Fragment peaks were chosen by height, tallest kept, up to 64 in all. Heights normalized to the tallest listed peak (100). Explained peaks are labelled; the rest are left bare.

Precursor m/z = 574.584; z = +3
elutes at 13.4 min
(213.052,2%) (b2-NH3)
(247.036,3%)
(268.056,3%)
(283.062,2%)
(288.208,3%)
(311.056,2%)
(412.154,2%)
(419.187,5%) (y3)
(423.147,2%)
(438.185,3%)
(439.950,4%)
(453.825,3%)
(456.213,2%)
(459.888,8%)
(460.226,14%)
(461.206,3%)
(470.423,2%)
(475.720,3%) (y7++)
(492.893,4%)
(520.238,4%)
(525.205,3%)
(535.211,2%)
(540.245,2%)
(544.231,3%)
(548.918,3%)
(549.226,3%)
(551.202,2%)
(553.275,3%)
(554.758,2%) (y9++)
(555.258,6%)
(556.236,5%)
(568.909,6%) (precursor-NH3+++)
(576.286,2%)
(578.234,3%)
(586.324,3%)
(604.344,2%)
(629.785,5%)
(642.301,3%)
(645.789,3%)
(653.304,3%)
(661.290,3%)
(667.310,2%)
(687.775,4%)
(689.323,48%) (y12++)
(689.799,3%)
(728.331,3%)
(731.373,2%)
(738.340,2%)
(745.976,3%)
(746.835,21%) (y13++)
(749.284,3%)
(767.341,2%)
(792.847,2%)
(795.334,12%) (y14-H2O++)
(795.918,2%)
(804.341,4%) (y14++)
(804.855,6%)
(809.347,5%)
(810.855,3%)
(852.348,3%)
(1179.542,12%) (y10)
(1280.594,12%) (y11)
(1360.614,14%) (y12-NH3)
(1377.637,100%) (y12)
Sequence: NDDPTAASRPYDEDR
Estimated probability: 99%
Competing matches: -
Matched intensity: 59% | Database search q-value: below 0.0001 | Protein: 3-oxoacyl-[acyl-carrier-protein] synthase 2 (fabF, Q57EQ6) | Position in protein: 220-234 | Organism: Brucella abortus | Order not fixed by the main ion series: A7-S8, R9-D12, E13-R15

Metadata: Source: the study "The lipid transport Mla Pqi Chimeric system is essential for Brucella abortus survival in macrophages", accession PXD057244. This sample is of Brucella abortus origin. Experimental condition: material: cell lysate; extract: Strep-tag affinity pull-down of MpcA (MagStrep XT beads). Peptides were produced with trypsin as the protease. These spectra were measured on timsTOF Pro.